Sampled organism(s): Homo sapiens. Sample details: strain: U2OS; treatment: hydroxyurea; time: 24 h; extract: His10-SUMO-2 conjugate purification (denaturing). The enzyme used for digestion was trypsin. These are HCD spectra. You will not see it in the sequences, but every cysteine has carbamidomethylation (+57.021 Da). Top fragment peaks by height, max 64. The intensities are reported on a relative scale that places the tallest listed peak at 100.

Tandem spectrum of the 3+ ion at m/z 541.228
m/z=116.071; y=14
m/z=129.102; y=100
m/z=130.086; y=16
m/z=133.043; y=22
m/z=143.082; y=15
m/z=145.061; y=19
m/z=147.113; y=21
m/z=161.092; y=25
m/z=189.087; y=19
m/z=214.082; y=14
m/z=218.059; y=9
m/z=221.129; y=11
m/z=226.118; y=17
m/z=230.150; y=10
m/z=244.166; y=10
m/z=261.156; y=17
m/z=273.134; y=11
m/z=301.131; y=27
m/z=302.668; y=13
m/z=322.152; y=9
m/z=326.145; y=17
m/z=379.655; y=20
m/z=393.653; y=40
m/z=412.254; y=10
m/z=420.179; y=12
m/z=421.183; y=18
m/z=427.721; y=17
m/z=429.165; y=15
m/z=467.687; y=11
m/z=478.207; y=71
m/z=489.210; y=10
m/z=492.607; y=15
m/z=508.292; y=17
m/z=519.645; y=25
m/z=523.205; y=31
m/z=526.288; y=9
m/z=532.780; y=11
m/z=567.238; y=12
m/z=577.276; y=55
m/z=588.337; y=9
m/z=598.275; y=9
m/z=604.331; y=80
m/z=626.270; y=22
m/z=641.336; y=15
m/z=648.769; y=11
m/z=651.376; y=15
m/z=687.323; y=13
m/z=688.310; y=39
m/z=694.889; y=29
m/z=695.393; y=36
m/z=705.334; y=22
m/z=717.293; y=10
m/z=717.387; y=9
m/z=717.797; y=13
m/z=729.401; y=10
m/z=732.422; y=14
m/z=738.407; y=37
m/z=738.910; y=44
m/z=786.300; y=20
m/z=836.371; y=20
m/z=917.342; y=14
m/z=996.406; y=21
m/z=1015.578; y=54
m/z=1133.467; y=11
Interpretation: STHYHCMQVGCNK
Match confidence: very high, 99%
PTMs: only the fixed ones
Formula: C65H100N22O21S3
Calculated mass: 1620.6596 Da
Matched intensity: 49%
Taxon: Homo sapiens
Order not fixed by the main ion series: S1-T2
Identified fragments: 129.102 -> y(1)-H2O | 478.207 -> y(4) | 577.276 -> y(5) | 393.653 -> b(6)^2 | 688.310 -> y(6)-NH3 | 523.205 -> b(8)^2 | 161.092 -> a(2) | 626.270 -> b(5) | 705.334 -> y(6) | 133.043 -> imm C(cam) | 147.113 -> y(1) | 996.406 -> y(8) | 786.300 -> b(6) | 836.371 -> y(7) | 189.087 -> b(2) | 421.183 -> y(3) | 326.145 -> b(3) | 261.156 -> y(2) | 130.086 -> y(1)-NH3 | 917.342 -> b(7) | 717.797 -> y(11)^2 M+1 | 567.238 -> y(9)^2 | 648.769 -> y(10)^2 | 1133.467 -> y(9) | 717.293 -> y(11)^2 | 489.210 -> b(4) | 598.275 -> a(5)